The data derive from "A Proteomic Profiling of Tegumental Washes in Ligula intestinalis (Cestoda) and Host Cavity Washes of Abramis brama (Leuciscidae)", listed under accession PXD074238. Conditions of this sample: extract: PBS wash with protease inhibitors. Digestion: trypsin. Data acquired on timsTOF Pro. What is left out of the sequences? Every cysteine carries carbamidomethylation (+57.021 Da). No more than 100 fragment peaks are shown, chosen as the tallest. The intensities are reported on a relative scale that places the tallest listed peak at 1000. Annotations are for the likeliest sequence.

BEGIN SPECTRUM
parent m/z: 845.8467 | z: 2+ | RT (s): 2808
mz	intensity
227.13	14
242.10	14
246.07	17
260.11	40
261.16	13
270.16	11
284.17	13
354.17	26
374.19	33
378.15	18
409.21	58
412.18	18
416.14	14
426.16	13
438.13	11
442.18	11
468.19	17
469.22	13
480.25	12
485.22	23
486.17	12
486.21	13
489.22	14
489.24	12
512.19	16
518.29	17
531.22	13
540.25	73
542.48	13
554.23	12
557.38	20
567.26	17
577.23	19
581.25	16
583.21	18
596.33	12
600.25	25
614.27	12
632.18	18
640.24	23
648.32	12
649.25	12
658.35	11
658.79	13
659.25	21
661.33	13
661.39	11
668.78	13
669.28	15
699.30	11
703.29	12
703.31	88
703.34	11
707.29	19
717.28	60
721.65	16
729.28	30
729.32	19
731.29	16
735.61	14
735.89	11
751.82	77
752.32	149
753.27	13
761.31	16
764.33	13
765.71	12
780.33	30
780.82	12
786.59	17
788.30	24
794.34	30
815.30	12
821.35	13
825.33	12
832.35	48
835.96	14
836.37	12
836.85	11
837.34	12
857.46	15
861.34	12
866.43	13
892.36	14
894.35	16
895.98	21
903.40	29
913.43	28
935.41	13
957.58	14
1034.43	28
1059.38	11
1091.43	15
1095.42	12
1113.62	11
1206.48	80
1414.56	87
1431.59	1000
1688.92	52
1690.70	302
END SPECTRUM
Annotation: 409.21 is y3+; 540.25 is y4+; 703.31 is y5+; 832.35 is y6+; 903.40 is y7+; 1034.43 is y8+; 1206.48 is y10+; 1431.59 is y12+; 751.82 is y13++; 780.33 is y14++; 260.11 is b3+; 485.22 is b5+; 600.25 is b6+; 788.30 is b8+; 659.25 is y11-NH3++; 1414.56 is y12-NH3+; 707.29 is y12-H2O++; 242.10 is b3-H2O+; 468.19 is b5-NH3+; 583.21 is b6-NH3+; 640.24 is b7-NH3+; 836.85 is parent-H2O++; 837.34 is parent-NH3++; 1690.70 is parent+; 412.18 is internal-APQN(+0.98); 442.18 is internal-YMF
Leading candidate: MGAPQN(+0.98)GMAEYMFDK
How sure: very high
Could also be: -
Chemical formula: C72H107N17O24S3
Calculated mass: 1689.6837 Da
Precursor error: -2.9 ppm
Matched intensity: 62%
Bonds covered: 11 of 14
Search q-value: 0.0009
Observed mass: 1689.679 Da
Stretches of unproven order: P4-Q5, F13-K15